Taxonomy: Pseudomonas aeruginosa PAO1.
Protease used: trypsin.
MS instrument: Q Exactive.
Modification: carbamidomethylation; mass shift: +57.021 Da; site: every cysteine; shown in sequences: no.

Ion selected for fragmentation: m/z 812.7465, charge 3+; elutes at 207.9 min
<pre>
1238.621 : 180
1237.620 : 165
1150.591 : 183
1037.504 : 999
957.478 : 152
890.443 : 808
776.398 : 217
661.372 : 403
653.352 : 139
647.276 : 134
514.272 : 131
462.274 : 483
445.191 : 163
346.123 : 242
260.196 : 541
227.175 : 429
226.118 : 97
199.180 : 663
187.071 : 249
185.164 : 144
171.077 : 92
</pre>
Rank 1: ILTDEVVGEAATSLFNDAQAMLK
Posterior probability: 0.90
PTMs: none
Formula: C106H174N26O37S
Theoretical neutral mass: 2435.2254 Da
Organism: Pseudomonas aeruginosa
Order not fixed by the main ion series: T3-T12, A18-Q19, A20-M21, L22-K23
Fragment assignments: int GE at 187.071 | a2 at 199.180 | b2 at 227.175 | y2 at 260.196 | int TDE at 346.123 | int TDEV at 445.191 | y4 at 462.274 | b6-H2O at 653.352 | y6 at 661.372 | y7 at 776.398 | y8 at 890.443 | y9 at 1037.504 | y10 at 1150.591 | y11 at 1237.620 | y11 isotope at 1238.621